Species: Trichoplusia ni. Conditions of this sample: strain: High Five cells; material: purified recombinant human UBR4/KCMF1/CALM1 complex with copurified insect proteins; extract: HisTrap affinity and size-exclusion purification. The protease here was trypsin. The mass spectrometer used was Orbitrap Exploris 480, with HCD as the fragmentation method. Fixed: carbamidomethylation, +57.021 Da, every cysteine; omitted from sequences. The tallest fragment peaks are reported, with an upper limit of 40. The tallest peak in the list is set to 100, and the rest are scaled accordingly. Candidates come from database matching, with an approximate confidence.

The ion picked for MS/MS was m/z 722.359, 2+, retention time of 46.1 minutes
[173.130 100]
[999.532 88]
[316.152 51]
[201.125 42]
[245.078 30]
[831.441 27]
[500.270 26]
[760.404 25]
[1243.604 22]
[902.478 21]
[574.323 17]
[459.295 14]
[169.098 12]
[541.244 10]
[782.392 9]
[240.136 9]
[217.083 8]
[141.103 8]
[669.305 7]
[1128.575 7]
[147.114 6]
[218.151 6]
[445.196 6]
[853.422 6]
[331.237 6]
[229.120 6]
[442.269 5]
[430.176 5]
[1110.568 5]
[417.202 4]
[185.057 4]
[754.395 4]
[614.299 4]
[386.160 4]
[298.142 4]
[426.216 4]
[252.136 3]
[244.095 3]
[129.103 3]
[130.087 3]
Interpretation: SLDEPAAWDQLAK
Probability correct: 99%
Chemical formula: C64H98N16O22 | Calculated monoisotopic mass: 1442.7042 Da | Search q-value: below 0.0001 | Source protein: Coatomer subunit alpha (LOC113495443, A0A7E5VNQ1) | Position in protein: 679-691 | Precursor neutral mass: 1442.703 Da
Peak annotations:
m/z 129.10: y1-H2O
m/z 130.09: y1-NH3
m/z 141.10: int PA-CO
m/z 147.11: y1
m/z 169.10: int PA
m/z 173.13: a2
m/z 201.13: b2
m/z 217.08: int DE-CO
m/z 218.15: y2
m/z 229.12: int LD
m/z 240.14: int PAA
m/z 244.10: int DQ
m/z 245.08: int DE
m/z 298.14: b3-H2O
m/z 316.15: b3
m/z 331.24: y3
m/z 417.20: a4
m/z 426.22: int PAAW
m/z 430.18: int WDQ
m/z 442.27: y4-NH3
m/z 445.20: b4
m/z 459.30: y4
m/z 500.27: y9 2+
m/z 541.24: int PAAWD
m/z 574.32: y5
m/z 669.31: int PAAWDQ
m/z 760.40: y6
m/z 831.44: y7
m/z 902.48: y8
m/z 999.53: y9
m/z 1110.57: y10-H2O
m/z 1128.58: y10
m/z 1243.60: y11